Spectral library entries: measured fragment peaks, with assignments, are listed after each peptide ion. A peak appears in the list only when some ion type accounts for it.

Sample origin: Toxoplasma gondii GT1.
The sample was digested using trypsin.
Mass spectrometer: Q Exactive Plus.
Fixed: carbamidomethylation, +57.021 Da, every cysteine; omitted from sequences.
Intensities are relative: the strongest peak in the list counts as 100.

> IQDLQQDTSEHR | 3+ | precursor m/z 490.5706
[102.055, 25] imm E
[110.072, 100] imm H
[175.119, 43] y1
[242.150, 25] b2
[357.176, 29] b3
[492.216, 15] y8-NH3++
[528.250, 15] y4
[629.299, 34] y5
[670.299, 13] y11-NH3++
[744.318, 33] y6
[872.376, 31] y7
Match probability: 0.99

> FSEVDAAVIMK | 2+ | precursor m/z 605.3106
[84.045, 10] imm E-H2O
[84.081, 24] imm K-NH3
[86.097, 69] imm L/I
[102.055, 14] imm E
[120.081, 100] imm F
[129.102, 22] y1-H2O
[130.086, 6] y1-NH3
[147.113, 17] y1
[207.113, 24] a2
[217.097, 25] b2-H2O
[235.108, 17] b2
[258.107, 6] DAA internal
[278.153, 9] y2
[346.140, 10] b3-H2O
[357.177, 9] VDAA internal
[364.149, 6] b3
[391.235, 16] y3
[523.261, 7] y10-NH3++
[632.385, 6] y6
[747.404, 19] y7
[846.470, 8] y8
[975.508, 5] y9
[1062.529, 5] y10
Match probability: 0.99

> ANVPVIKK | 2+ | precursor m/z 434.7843
[70.066, 8] imm P
[72.081, 14] imm V
[84.081, 8] imm K-NH3
[86.097, 7] imm L/I
[129.102, 15] y1-H2O
[130.086, 3] y1-NH3
[147.113, 7] y1
[158.092, 4] a2
[169.061, 14] b2-NH3
[169.133, 4] VP-CO internal
[186.087, 100] b2
[197.128, 14] VP internal
[214.118, 2] NV internal
[242.186, 10] IK internal
[257.160, 3] a3
[257.196, 3] y2-H2O
[275.207, 10] y2
[285.155, 6] b3
[292.709, 6] y5++
[296.195, 1] VPV internal
[310.212, 9] PVI internal
[388.291, 7] y3
[390.753, 1] y7-NH3++
[426.274, 2] p-NH3++
[438.308, 6] PVIK internal
[487.359, 4] y4
[584.412, 47] y5
[683.480, 7] y6
Match probability: 0.99